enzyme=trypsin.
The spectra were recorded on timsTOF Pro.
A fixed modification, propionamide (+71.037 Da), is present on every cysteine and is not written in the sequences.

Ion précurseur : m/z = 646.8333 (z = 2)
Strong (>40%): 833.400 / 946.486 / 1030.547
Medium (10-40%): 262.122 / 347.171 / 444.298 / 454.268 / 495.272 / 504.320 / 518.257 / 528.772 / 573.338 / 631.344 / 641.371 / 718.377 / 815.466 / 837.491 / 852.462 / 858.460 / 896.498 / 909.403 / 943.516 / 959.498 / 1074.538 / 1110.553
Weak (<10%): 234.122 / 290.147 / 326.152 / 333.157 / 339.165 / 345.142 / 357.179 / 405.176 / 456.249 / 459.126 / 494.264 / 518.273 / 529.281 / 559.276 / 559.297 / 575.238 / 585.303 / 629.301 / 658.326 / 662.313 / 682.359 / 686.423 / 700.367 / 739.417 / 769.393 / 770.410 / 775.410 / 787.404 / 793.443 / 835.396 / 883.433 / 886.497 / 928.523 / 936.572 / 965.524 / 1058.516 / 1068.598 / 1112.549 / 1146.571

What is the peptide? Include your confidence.
FAQLDSIIDDR (prob. 99%)

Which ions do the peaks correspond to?
- 290.147: y2
- 405.176: y3
- 518.257: y4
- 631.344: y5
- 718.377: y6
- 833.400: y7
- 946.486: y8
- 1074.538: y9
- 347.171: b3
- 662.313: b6
- 775.410: b7
- 700.367: y6-H2O
- 528.772: y9-H2O 2+
- 357.179: QLD internal